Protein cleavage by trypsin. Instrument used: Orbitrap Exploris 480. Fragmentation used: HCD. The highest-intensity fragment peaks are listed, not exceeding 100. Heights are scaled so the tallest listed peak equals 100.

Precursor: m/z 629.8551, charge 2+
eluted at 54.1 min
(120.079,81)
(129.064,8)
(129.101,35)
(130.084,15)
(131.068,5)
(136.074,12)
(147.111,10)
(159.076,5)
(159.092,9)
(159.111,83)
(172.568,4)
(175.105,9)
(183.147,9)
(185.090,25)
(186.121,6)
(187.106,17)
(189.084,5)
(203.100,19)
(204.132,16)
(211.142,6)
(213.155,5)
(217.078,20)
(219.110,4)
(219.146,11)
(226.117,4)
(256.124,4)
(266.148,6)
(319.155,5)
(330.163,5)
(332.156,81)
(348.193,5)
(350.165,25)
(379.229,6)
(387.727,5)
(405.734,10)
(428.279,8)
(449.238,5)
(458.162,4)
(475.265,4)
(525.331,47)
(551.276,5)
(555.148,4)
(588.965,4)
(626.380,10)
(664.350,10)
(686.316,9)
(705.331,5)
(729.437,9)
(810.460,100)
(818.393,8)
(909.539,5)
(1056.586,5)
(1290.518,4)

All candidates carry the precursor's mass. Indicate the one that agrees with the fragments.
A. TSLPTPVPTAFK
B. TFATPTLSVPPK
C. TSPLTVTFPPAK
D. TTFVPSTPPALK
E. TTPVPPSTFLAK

Which one? D, TTFVPSTPPALK.

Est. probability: 99%
Fragment ions: immonium F (120.079), y1-18 (129.101), y1-17 (130.084), y1 (147.111), a2 (175.105), b2-18 (185.090), internal ST (189.084), b2 (203.100), internal PPA (266.148), b3-18 (332.156), b3 (350.165), internal PPAL (379.229), y8^2+ (405.734), y4 (428.279), b4 (449.238), y5 (525.331), internal PSTPPA (551.276), y6 (626.380), y8 (810.460), y10 (1056.586)